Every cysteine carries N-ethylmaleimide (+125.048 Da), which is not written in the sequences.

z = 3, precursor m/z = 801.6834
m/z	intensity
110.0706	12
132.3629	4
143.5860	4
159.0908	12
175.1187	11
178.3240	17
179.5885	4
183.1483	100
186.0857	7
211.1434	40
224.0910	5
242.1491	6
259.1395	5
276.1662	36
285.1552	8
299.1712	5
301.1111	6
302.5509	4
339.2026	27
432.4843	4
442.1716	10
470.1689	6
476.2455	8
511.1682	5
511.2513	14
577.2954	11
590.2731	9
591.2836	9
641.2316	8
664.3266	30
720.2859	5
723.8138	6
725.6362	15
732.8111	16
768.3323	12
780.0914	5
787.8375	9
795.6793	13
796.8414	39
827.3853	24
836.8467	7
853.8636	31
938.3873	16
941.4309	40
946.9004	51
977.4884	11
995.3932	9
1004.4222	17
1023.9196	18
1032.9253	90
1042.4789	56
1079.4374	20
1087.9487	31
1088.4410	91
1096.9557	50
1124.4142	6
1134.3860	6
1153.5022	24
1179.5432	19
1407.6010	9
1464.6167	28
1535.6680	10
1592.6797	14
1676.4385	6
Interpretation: PLQGDWNGAGCHTNYSTAETR
How sure: 99%
Mods: only the fixed ones
Monoisotopic mass: 2402.0346 Da
Precursor error: -2.6 ppm
Share of listed intensity explained: 85%
Bonds covered: 19 of 20
Marked peaks: 110.0706 -> immonium H, 159.0908 -> immonium W, 175.1187 -> y1, 183.1483 -> a2, 186.0857 -> internal QG, 211.1434 -> b2, 242.1491 -> internal LQ, 259.1395 -> y2-17, 276.1662 -> y2, 299.1712 -> internal LQG, 339.2026 -> b3, 476.2455 -> y4, 511.2513 -> b5, 577.2954 -> y5, 590.2731 -> y10^2+, 664.3266 -> y6, 723.8138 -> y12-18^2+, 732.8111 -> y12^2+, 768.3323 -> y13^2+, 787.8375 -> y14-18^2+, 795.6793 -> parent-18^3+, 796.8414 -> y14^2+, 827.3853 -> y7, 853.8636 -> y15^2+, 938.3873 -> y16-17^2+, 941.4309 -> y8, 946.9004 -> y16^2+, 1004.4222 -> y17^2+, 1023.9196 -> y18-18^2+, 1032.9253 -> y18^2+, 1042.4789 -> y9, 1087.9487 -> y19-18^2+, 1088.4410 -> y19-17^2+, 1096.9557 -> y19^2+, 1153.5022 -> y20^2+, 1179.5432 -> y10, 1407.6010 -> y11, 1464.6167 -> y12, 1535.6680 -> y13, 1592.6797 -> y14

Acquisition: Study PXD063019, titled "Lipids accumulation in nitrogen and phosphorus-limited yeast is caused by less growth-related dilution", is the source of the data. Species in the dataset: Yarrowia lipolytica and Rhodotorula toruloides. Experimental condition: strain: IFO0880; material: cells; method: label-free data-dependent acquisition, Orbitrap Fusion Lumos. The digesting enzyme was trypsin. Fragmented using HCD.